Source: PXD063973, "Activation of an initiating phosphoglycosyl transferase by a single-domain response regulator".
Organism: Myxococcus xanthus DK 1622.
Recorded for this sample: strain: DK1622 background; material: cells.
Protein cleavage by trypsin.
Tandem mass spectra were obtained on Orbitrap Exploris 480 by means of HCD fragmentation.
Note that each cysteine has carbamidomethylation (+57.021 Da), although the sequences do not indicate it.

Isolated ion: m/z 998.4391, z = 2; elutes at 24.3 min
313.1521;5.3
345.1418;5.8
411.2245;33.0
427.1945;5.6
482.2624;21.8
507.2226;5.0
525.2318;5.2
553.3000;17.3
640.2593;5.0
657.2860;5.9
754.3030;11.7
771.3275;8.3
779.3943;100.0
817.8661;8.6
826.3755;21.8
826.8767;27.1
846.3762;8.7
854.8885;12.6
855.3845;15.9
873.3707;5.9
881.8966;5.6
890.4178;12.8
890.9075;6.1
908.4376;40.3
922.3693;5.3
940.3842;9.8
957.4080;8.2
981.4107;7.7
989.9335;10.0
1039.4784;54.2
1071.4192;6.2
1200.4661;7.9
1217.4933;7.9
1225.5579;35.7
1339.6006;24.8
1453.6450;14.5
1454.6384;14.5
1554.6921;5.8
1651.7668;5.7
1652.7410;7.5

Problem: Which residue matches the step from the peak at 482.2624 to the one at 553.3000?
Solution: The spacing of 71.0376 matches alanine (A), whose residue mass is 71.0371.

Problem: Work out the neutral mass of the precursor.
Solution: 1994.864 Da = 2 × (m/z − 1.00728).

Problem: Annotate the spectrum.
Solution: {"y3": 411.2245, "y4": 482.2624, "y5": 553.3000, "y7": 779.3943, "y8": 908.4376, "y9": 1039.4784, "y10": 1225.5579, "y11": 1339.6006, "y12": 1453.6450, "y13": 1554.6921, "y14++": 826.3755, "y15++": 854.8885, "b4": 345.1418, "b7": 657.2860, "b8": 771.3275, "b9": 957.4080, "b11": 1217.4933, "y14-NH3++": 817.8661, "y15-NH3++": 846.3762, "y16-NH3++": 881.8966, "b6-H2O": 525.2318, "b7-NH3": 640.2593, "b8-NH3": 754.3030, "b9-NH3": 940.3842, "b10-NH3": 1071.4192, "b11-NH3": 1200.4661, "p-NH3++": 989.9335, "int PTN": 313.1521, "int PTNN": 427.1945, "y14++ iso1": 826.8767, "y15++ iso1": 855.3845, "y12 iso1": 1454.6384}

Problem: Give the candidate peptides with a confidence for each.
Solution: TDAGPTNNWMEPEAAYTK, confident

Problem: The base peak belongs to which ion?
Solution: At m/z 779.3943: y7, corresponding to the last 7 residues (PEAAYTK), charge 1+.